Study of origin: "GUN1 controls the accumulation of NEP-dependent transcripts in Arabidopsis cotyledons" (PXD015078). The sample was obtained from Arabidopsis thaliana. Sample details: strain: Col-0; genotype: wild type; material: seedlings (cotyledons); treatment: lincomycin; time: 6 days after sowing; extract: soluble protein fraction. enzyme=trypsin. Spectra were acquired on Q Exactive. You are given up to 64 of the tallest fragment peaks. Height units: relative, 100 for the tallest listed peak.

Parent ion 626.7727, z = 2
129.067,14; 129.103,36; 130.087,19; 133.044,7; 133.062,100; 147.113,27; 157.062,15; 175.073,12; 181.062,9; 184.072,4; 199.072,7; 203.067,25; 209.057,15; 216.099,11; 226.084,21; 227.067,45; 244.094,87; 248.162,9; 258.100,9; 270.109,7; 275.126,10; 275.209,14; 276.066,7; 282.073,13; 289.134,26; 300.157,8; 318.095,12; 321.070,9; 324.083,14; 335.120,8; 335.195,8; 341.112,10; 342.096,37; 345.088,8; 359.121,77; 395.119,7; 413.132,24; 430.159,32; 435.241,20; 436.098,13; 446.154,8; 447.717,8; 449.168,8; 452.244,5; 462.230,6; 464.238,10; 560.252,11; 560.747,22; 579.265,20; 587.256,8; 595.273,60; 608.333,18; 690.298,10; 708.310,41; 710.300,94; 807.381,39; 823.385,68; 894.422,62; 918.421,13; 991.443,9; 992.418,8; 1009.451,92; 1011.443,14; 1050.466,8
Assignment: DQDAIDC(+57.02)C(+57.02)KK [0.99]
Formula: C48H81N15O20S2; Intensity explained: 66%; Observed mass: 1251.531 Da
Fragment assignments:
129.103: y1-H2O
130.087: y1-NH3
133.044: Imm-C(cam)
147.113: y1
216.099: a2
226.084: b2-H2O
227.067: b2-NH3
244.094: b2
275.209: y2
276.066: DC(+57.02) internal
289.134: C(+57.02)K internal
300.157: DAI internal
321.070: C(+57.02)C(+57.02) internal
341.112: b3-H2O
342.096: b3-NH3
359.121: b3
413.132: b4-NH3
430.159: b4
435.241: y3
436.098: DC(+57.02)C(+57.02) internal
447.717: y7++
449.168: C(+57.02)C(+57.02)K internal
560.252: y9-H2O++
560.747: y9-NH3++
595.273: y4
710.300: y5
823.385: y6
894.422: y7
991.443: y8-H2O
992.418: y8-NH3
1009.451: y8